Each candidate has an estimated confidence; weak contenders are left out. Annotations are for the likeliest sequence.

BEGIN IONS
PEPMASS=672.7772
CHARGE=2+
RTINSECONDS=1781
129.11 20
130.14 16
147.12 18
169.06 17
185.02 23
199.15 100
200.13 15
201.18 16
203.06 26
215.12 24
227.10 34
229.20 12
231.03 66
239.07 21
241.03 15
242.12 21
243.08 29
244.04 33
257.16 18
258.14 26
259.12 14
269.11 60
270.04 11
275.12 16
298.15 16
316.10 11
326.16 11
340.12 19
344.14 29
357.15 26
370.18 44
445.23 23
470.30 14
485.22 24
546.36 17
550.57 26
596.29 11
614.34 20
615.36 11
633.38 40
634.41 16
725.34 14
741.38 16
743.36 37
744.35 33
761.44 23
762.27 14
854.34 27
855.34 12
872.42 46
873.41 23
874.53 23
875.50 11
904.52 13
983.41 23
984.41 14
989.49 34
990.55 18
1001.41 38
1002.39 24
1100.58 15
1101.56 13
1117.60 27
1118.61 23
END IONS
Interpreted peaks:
mz,ion
269.11,y2
370.18,y3
485.22,y4
614.34,y5
743.36,y6
872.42,y7
1001.41,y8
231.03,b2
344.14,b3
596.29,y5-H2O
725.34,y6-H2O
854.34,y7-H2O
983.41,y8-H2O
326.16,b3-H2O
203.06,a2
316.10,a3
445.23,a4
855.34,y7-H2O M+1
873.41,y7 M+1
984.41,y8-H2O M+1
1002.39,y8 M+1
Sequence: DDLEEEEDTHL (high)
PTMs: none | Error: +2.5 ppm | Bonds covered: 8 of 10 | Protein: Podocalyxin (PODXL, A0A8D0XBD5)

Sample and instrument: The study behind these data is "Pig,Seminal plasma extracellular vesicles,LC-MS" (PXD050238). The specimen is from Sus scrofa domesticus. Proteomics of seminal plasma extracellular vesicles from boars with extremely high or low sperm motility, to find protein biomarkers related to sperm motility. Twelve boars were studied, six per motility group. Sample conditions: strain: Yorkshire; material: seminal plasma extracellular vesicles; extract: ultracentrifugation-isolated vesicles, urea lysis, FASP trypsin digest. Proteins were proteolysed with trypsin. Setup: Orbitrap Fusion, HCD. MS2 resolution: low (0.5 m/z tolerance).